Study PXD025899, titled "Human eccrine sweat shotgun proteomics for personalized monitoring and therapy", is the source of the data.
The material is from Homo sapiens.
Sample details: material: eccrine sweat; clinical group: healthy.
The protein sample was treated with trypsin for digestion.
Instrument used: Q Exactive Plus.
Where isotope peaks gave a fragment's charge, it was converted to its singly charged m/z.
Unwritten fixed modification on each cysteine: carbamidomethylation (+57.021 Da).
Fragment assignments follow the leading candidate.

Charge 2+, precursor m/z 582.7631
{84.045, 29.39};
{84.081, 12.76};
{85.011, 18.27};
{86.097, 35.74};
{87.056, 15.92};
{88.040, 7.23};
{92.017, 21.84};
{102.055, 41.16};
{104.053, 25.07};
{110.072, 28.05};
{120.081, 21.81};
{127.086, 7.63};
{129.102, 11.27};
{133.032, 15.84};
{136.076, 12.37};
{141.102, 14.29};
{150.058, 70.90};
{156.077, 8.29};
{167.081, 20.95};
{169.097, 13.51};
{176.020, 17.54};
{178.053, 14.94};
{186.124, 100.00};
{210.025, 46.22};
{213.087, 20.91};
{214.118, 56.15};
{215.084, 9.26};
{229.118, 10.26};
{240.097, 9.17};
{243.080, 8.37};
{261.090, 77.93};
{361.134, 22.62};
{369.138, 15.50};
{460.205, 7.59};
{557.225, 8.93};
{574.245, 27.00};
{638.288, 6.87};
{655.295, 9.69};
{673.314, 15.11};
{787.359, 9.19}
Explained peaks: 150.058 y1+; 214.118 b2+; 574.245 b6+; 673.314 b7+; 787.359 b8+; 261.090 y2-H2O+; 557.225 b6-NH3+; 87.056 a1+; 186.124 a2+; 229.118 int(VE); 361.134 int(STGD); 84.045 imm E-H2O; 88.040 imm D; 102.055 imm E; 104.053 imm M
Assignment: NVSTGDVNVEM
Assignment confidence: secure
Not ruled out: nothing close
Formula: C46H77N13O20S; Monoisotopic mass: 1163.5129 Da; Share of listed intensity explained: 56%; Organism: Homo sapiens; Specificity: one end was not made by the enzyme